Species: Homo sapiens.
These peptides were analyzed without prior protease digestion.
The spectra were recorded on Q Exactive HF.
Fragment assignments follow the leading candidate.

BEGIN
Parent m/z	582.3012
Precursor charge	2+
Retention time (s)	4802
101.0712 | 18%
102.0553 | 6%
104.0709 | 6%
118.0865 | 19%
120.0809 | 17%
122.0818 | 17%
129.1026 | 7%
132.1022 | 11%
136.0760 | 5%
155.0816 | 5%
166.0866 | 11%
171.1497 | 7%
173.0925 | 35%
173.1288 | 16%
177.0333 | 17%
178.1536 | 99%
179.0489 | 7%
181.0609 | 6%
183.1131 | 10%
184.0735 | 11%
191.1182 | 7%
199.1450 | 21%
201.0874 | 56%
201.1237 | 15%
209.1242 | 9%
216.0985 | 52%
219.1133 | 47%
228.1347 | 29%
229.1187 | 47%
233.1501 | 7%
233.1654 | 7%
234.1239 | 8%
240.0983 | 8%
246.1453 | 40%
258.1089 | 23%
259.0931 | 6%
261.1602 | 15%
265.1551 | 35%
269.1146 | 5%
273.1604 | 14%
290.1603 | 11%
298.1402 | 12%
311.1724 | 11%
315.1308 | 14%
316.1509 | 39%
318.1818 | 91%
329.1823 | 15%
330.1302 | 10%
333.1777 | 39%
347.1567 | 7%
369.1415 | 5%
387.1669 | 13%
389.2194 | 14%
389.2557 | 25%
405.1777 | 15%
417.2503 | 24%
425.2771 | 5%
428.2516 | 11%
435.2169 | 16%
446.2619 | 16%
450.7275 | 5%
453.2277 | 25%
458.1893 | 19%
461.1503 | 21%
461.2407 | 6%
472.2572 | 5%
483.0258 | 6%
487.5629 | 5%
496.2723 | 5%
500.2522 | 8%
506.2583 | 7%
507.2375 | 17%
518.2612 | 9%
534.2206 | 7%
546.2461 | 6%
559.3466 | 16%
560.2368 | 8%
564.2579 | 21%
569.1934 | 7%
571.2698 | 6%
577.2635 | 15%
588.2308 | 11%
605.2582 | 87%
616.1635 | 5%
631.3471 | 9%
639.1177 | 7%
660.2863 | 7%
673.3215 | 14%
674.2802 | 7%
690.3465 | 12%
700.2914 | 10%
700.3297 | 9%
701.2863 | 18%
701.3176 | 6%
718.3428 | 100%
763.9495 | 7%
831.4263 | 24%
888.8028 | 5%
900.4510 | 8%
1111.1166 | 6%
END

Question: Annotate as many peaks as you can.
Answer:
m/z 118.0865: y1 +V
m/z 246.1453: y2 +Q
m/z 333.1777: y3 +S
m/z 446.2619: y4 +L
m/z 559.3466: y5 +I
m/z 201.0874: b2 +AE
m/z 330.1302: b3 +E
m/z 458.1893: b4 +Q
m/z 605.2582: b5 +F
m/z 718.3428: b6 +I
m/z 831.4263: b7 +L
m/z 228.1347: y2-H2O
m/z 229.1187: y2-NH3
m/z 316.1509: y3-NH3
m/z 428.2516: y4-H2O
m/z 588.2308: b5-NH3
m/z 700.3297: b6-H2O
m/z 701.3176: b6-NH3
m/z 900.4510: b8-H2O
m/z 173.0925: a2
m/z 577.2635: a5
m/z 690.3465: a6
m/z 311.1724: int(LSQ-H2O)
m/z 329.1823: int(LSQ)
m/z 387.1669: int(EQF-H2O)
m/z 389.2194: int(QFI)
m/z 405.1777: int(EQF)
m/z 518.2612: int(EQFI)
m/z 534.2206: int(EEQF)
m/z 101.0712: imm(Q)
m/z 102.0553: imm(E)
m/z 120.0809: imm(F)

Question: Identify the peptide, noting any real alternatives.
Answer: AEEQFILSQV
Assignment confidence: confident, 99%

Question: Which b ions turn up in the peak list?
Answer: b2, b3, b4, b5, b6 and b7.